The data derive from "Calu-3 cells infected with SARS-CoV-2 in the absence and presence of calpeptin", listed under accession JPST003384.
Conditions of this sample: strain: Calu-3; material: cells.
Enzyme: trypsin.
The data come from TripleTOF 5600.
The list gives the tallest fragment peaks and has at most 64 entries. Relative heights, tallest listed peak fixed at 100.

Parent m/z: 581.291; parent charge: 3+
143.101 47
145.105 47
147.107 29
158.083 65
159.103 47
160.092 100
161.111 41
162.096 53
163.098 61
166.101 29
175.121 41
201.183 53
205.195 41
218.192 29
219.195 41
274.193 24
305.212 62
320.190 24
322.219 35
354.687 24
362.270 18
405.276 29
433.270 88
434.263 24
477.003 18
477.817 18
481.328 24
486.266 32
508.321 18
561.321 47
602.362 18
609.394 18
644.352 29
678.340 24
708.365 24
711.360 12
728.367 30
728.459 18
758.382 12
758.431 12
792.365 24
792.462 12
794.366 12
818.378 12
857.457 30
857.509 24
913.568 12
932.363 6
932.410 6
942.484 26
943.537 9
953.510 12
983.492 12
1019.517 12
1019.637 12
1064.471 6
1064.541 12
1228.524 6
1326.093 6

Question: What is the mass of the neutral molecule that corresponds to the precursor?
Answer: The m/z less the proton mass (1.00728), all multiplied by 3, is 1740.851 Da.

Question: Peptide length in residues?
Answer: Number of residues: 11.

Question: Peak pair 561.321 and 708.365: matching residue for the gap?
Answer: Peak-to-peak difference 147.044; matches methionine (M) with oxidation, residue mass 147.035.

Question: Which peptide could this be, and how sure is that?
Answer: (+304.21)-QQM(+15.99)LENQM(+15.99)EVR
Posterior probability: 0.99

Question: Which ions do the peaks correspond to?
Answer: 175.121 is y1, 305.212 is cleaved tag, 405.276 is a1, 433.270 is b1, 486.266 is y4-CH4SO, 561.321 is b2, 708.365 is b3, 728.367 is y6-CH4SO, 792.365 is y6, 1064.541 is b6

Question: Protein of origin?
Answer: Spectrin beta chain, non-erythrocytic 1 (SPTBN1, Q01082), residues 1422 to 1432.

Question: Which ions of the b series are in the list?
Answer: b1, b2, b3 and b6.

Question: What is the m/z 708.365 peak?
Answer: m/z 708.365 represents b3, namely the first 3 residues (QQM), charge 1+.